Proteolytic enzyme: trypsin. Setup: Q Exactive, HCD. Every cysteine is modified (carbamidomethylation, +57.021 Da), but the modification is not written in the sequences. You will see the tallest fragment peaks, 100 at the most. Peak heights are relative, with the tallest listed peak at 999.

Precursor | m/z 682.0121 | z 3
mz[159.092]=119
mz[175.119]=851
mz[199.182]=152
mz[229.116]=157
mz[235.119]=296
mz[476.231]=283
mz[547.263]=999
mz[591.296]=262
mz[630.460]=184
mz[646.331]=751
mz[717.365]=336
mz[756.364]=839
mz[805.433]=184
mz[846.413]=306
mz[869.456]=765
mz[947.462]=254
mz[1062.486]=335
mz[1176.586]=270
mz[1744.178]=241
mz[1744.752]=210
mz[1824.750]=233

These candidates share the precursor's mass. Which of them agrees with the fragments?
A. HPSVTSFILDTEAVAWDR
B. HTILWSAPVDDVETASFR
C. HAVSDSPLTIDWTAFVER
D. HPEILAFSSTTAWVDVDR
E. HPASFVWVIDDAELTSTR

A
Count the b and y ions that match: 11 for A, 1 for B, 1 for C, 2 for D and 2 for E.

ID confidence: secure, 99%
Ion assignments: 159.092 imm. W, 175.119 y(1), 235.119 b(2), 476.231 y(3), 547.263 y(4), 591.296 b(6)-H2O, 646.331 y(5), 717.365 y(6), 756.364 b(7), 846.413 y(7), 869.456 b(8), 947.462 y(8), 1062.486 y(9)